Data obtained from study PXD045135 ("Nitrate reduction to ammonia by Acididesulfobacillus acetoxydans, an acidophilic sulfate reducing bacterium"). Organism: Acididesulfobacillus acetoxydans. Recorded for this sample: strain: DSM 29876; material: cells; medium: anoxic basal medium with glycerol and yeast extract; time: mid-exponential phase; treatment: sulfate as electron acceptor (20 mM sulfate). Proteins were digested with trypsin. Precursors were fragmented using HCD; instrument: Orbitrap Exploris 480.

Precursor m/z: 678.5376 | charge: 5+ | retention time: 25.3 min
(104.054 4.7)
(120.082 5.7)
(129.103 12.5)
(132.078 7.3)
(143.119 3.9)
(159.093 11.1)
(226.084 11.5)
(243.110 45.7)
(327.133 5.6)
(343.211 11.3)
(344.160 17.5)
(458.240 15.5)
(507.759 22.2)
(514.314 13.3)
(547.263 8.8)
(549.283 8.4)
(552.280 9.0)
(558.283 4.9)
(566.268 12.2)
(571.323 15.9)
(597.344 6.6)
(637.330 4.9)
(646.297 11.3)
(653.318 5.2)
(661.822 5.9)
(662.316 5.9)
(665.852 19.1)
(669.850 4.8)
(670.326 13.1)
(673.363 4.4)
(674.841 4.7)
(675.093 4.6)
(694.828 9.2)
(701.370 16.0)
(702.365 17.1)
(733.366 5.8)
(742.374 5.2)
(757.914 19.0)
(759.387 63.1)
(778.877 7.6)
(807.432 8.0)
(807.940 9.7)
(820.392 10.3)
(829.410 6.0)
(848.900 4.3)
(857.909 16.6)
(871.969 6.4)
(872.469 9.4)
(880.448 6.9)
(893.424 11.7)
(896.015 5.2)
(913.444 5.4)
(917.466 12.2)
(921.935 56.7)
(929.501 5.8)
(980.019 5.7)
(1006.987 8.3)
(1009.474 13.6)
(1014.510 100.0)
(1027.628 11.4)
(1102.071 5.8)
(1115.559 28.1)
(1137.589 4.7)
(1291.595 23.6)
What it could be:
* AKESSPAASTWADESQEVLAGTGERELGGNGRK | 90%
PTMs: none
Theoretical neutral mass: 3387.6291 Da
Precursor error: +6.6 ppm
Explained intensity: 18%
Protein's organism: Acididesulfobacillus acetoxydans
Measured neutral mass: 3387.652 Da
Fragment assignments:
* 637.330 = y12^2
* 665.852 = y13^2
* 701.370 = y14^2
* 757.914 = y15^2
* 807.432 = y16^2
* 871.969 = y17^2
* 820.392 = y23^3
* 742.374 = b8
* 829.410 = b9
* 129.103 = y1-H2O
* 343.211 = y3-NH3
* 653.318 = b7-H2O
* 913.444 = b10-NH3
* 159.093 = imm(W)
* 807.940 = y16^2 isotope
Further peaks fit a co-eluting peptide: TRIHDTEHWDPPATGAGIGMIDAPR [z=4] - y4 458.240, y5 571.323, y6 702.365, y7 759.387, y8 872.469, b10 1291.595